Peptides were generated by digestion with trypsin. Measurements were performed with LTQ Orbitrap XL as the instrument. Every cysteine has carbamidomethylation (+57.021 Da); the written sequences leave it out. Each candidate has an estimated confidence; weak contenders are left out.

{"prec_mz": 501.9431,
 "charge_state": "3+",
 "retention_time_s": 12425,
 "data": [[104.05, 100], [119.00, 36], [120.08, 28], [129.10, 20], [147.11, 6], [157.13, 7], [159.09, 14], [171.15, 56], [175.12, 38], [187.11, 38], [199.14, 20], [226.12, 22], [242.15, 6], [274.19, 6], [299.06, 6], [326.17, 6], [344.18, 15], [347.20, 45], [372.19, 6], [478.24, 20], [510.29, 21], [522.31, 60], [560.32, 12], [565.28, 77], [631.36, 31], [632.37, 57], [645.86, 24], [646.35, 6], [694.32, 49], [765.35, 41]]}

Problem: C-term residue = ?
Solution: R = arginine.

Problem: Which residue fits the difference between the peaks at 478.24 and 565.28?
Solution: The peaks are 87.04 apart, matching serine (S) with residue mass 87.03.

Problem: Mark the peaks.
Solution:
175.12	y1+ +R
347.20	y3+ +TA
478.24	y4+ +M
565.28	y5+ +S
694.32	y6+ +E
765.35	y7+ +A
199.14	b2+ +VV
171.15	a2+
104.05	Imm-M

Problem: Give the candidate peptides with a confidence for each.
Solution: VVGLIGSLAESMTAR
Chance of being right: 99%

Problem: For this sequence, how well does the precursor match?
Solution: Theory gives m/z 501.9448; the error is then -3.4 ppm.

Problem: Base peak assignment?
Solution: The m/z 104.05 peak is Imm-M, meaning the immonium ion of methionine.

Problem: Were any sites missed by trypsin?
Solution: Zero.